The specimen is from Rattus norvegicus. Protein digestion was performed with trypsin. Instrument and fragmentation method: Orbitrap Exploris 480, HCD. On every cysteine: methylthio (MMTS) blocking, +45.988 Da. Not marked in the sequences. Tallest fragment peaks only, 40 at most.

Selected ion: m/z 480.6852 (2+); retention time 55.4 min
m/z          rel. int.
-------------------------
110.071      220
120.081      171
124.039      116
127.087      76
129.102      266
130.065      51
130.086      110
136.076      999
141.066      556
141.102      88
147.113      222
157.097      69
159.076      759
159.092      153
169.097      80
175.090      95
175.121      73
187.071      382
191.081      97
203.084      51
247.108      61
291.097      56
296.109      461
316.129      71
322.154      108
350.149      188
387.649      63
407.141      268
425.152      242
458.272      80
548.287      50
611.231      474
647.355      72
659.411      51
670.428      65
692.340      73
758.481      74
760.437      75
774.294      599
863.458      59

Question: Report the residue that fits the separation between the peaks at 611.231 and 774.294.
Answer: The gap amounts to 163.063; the matching residue is tyrosine (Y) at residue mass 163.063.

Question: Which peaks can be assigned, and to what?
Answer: {"147.113": "y1 +K", "296.109": "y2 +C", "425.152": "y3 +E", "611.231": "y4 +W", "774.294": "y5 +Y", "387.649": "y5++", "187.071": "b2 +GE", "129.102": "y1-H2O", "130.086": "y1-NH3", "407.141": "y3-H2O", "159.076": "a2", "316.129": "WE internal", "322.154": "YW-CO internal", "350.149": "YW internal", "136.076": "imm(Y)", "159.092": "imm(W)"}

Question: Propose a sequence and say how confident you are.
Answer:
* GEYWECK: 99%

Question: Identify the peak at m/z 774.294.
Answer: m/z: 774.294 | Ion: y5 | Description: the last 5 residues (YWECK), charge 1+

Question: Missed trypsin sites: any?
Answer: There are none.